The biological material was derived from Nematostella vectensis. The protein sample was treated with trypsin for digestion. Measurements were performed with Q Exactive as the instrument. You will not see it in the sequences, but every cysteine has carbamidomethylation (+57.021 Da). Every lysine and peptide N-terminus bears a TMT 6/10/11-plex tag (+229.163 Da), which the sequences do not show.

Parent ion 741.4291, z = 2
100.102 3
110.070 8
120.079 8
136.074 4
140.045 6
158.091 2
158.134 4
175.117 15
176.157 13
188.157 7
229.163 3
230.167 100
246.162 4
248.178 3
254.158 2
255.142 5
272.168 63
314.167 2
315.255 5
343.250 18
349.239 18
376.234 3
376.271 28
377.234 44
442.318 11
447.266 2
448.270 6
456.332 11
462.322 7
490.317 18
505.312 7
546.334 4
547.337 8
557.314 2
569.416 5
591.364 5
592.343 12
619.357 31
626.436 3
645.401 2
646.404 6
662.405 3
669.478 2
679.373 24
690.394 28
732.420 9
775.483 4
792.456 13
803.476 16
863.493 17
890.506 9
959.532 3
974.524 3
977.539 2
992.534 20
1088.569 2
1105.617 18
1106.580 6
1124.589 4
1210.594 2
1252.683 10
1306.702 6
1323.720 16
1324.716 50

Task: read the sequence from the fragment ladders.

The precursor's neutral mass is 1480.844 Da, given m/z 741.4291 and charge 2+.

The y ladder begins at 19.018 (water plus a proton) and is read from the C-terminus:
y1 376.271: +357.253 = K(+229.16)
y2 505.312: +129.041 = E
y3 592.343: +87.031 = S
y4 679.373: +87.030 = S
y5 792.456: +113.083 = L/I
y6 863.493: +71.037 = A
y7 992.534: +129.041 = E
y8 1105.617: +113.083 = L/I
What remains between the final y ion and the whole peptide (MH+)? 376.23 = F with the terminal +229.16

Reading from the N-terminal end, the b series starts at a proton (1.007):
b1 377.234: +376.227 = F with the terminal +229.16
b2 490.317: +113.083 = L/I
b3 619.357: +129.040 = E
b4 690.394: +71.037 = A
b5 803.476: +113.082 = L/I
b6 890.506: +87.030 = S
b7 977.539: +87.033 = S
b8 1106.580: +129.041 = E
Remaining mass between the last b ion and MH+ - H2O: 357.26 = K(+229.16)

FIEALSSEK matches; calculated mass 1480.854 Da. The ladders do not distinguish L from I.

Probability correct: 0.99
Fragment annotation:
| m/z | ion |
|---|---|
| 376.271 | y1 |
| 505.312 | y2 |
| 592.343 | y3 |
| 679.373 | y4 |
| 792.456 | y5 |
| 863.493 | y6 |
| 992.534 | y7 |
| 1105.617 | y8 |
| 377.234 | b1 |
| 490.317 | b2 |
| 619.357 | b3 |
| 690.394 | b4 |
| 803.476 | b5 |
| 890.506 | b6 |
| 977.539 | b7 |
| 1106.580 | b8 |
| 974.524 | y7-H2O |
| 959.532 | b7-H2O |
| 1088.569 | b8-H2O |
| 349.239 | a1 |
| 462.322 | a2 |
| 591.364 | a3 |
| 775.483 | a5 |
| 732.420 | parent-H2O²⁺ |
| 314.167 | IEA internal |
| 120.079 | imm. F |
| 230.167 | tag ion |